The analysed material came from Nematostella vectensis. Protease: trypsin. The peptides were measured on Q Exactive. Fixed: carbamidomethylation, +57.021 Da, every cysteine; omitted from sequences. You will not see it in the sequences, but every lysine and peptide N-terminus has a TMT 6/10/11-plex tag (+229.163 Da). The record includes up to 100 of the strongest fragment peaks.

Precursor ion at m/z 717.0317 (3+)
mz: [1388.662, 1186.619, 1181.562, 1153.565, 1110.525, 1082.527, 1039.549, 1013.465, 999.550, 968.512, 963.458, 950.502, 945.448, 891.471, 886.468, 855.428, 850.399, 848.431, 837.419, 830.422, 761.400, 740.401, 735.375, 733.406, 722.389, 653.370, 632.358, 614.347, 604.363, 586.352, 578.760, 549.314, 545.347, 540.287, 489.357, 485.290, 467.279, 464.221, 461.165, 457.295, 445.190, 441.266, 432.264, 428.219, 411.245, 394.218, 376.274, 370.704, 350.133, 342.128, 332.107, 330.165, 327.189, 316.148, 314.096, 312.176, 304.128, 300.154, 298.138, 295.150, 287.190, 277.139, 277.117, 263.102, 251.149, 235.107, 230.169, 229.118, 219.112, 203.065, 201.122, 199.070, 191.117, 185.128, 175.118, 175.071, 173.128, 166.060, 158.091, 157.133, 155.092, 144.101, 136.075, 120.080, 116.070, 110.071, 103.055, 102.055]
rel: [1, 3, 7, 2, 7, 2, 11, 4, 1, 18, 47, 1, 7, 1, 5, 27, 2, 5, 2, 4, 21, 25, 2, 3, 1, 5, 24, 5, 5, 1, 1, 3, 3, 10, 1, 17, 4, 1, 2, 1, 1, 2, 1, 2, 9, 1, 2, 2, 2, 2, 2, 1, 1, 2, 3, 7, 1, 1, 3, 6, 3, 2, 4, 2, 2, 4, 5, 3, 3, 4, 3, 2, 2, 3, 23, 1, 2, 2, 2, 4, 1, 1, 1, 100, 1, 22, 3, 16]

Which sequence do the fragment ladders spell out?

Precursor at m/z 717.0317 and 3+, hence neutral mass 2148.073 Da.

y ladder, starting at 19.018 for water plus a proton, read from the C-terminus:
y1 175.118: +156.100 = R
y2 312.176: +137.058 = H
y3 411.245: +99.069 = V
y4 540.287: +129.042 = E
y5 653.370: +113.083 = L/I
y6 740.401: +87.031 = S
y7 855.428: +115.027 = D
y8 968.512: +113.084 = L/I
y9 1039.549: +71.037 = A
y10 1186.619: +147.070 = F
y12 1388.662: +202.043 = possibly D + S
From the last y ion to the whole peptide (MH+): 760.42 = an unassigned stretch

Take a proton (1.007) as the start and read the b series from the N-terminus:
b1 287.190: +286.183 = G with the terminal +229.16
b3 485.290: +198.100 = possibly P + T
b4 632.358: +147.068 = F
b5 761.400: +129.042 = E
b6 848.431: +87.031 = S
b7 963.458: +115.027 = D
b8 1110.525: +147.067 = F
b9 1181.562: +71.037 = A

What the steps support is G<198.100>FESDFALDSLEVHR; they leave the rest open. Leu and Ile weigh the same, so both are written L.

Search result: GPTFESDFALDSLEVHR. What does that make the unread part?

198.100: PT, 198.100 by calculation
Total: 2148.069 Da calculated, 2148.073 Da from the precursor.

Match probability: 99%
Matched peaks:
175.12 → y1
312.18 → y2
411.25 → y3
540.29 → y4
653.37 → y5
327.19 → y5^2
740.40 → y6
370.70 → y6^2
855.43 → y7
428.22 → y7^2
968.51 → y8
1039.55 → y9
1186.62 → y10
1388.66 → y12
287.19 → b1
485.29 → b3
632.36 → b4
761.40 → b5
848.43 → b6
963.46 → b7
1110.53 → b8
1181.56 → b9
158.09 → y1-17
295.15 → y2-17
394.22 → y3-17
722.39 → y6-18
837.42 → y7-18
950.50 → y8-18
467.28 → b3-18
614.35 → b4-18
830.42 → b6-18
945.45 → b7-18
457.30 → a3
604.36 → a4
733.41 → a5
1082.53 → a8
1153.57 → a9
157.13 → internal-AL-28
173.13 → internal-SL-28
175.07 → internal-SD-28
185.13 → internal-AL
191.12 → internal-FA-28
201.12 → internal-SL
203.07 → internal-SD
219.11 → internal-FA
229.12 → internal-LD
235.11 → internal-DF-28
263.10 → internal-DF
277.12 → internal-FE
298.14 → internal-LDS-18
300.15 → internal-ALD
314.10 → internal-ESD-18
316.15 → internal-LDS
330.17 → internal-SLE
332.11 → internal-ESD
350.13 → internal-SDF
445.19 → internal-DSLE
102.06 → Imm-E
110.07 → Imm-H
120.08 → Imm-F
230.17 → cleaved tag